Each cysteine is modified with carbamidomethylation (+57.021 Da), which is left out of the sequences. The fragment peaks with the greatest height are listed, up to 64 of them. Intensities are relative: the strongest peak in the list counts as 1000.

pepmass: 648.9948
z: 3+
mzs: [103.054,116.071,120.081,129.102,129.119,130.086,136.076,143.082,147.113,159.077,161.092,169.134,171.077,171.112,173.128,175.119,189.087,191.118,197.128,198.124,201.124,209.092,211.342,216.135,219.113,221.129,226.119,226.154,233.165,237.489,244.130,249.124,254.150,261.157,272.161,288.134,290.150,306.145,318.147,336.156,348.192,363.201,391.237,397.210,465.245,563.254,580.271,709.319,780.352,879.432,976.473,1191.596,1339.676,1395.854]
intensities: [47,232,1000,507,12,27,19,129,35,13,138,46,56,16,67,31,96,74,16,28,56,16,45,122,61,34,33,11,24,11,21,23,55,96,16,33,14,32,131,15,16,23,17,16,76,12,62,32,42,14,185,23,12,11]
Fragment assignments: y1+ = 147.11, y2+ = 261.16, y4+ = 465.25, y5+ = 580.27, y6+ = 709.32, y7+ = 780.35, y9+ = 976.47, y11+ = 1191.60, b2+ = 189.09, b3+ = 336.16, y1-H2O+ = 129.10, y1-NH3+ = 130.09, y2-NH3+ = 244.13, b2-H2O+ = 171.08, b3-H2O+ = 318.15, a2+ = 161.09, int. AS = 159.08, int. PV-CO = 169.13, int. VA = 171.11, int. SL-CO = 173.13, int. FA-CO = 191.12, int. PV = 197.13, int. SK-H2O = 198.12, int. SL = 201.12, int. SK = 216.14, int. FA = 219.11, int. TF-CO = 221.13, int. KP = 226.15, int. TF = 249.12, int. ASL-H2O = 254.15, int. ASL = 272.16, int. FAS-H2O = 288.13, int. FAS = 306.15, int. SLF = 348.19, int. FSK = 363.20, int. PVAE = 397.21, imm F = 120.08
Sequence: STFASLFSKPVAEN[Deamidated]GFNK
Confidence: 99%
Elemental formula: C89H133N21O28; Theoretical neutral mass: 1943.9629 Da; Precursor mass error: -0.2 ppm; Explained intensity: 83%; Backbone bonds with an ion: 10 of 17; Taxon: Cupriavidus necator; Observed mass: 1943.963 Da; Order not fixed by the main ion series: S1-T2, A4-F7, S8-K9, P10-V11, G15-F16

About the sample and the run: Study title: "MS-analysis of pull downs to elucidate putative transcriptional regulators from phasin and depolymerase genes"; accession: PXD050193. The sample was obtained from Cupriavidus necator H16. Sample conditions: strain: Re2058/pCB113 (derived from H16); material: promoter pull-down eluate from crude protein extract; medium: mineral salts medium with canola oil and urea; treatment: promoter DNA pull-down. The digestion used trypsin. MS/MS acquired on Q Exactive HF. These are deconvoluted peaks, so an ion of higher charge, the precursor included, can appear at its 1+ m/z.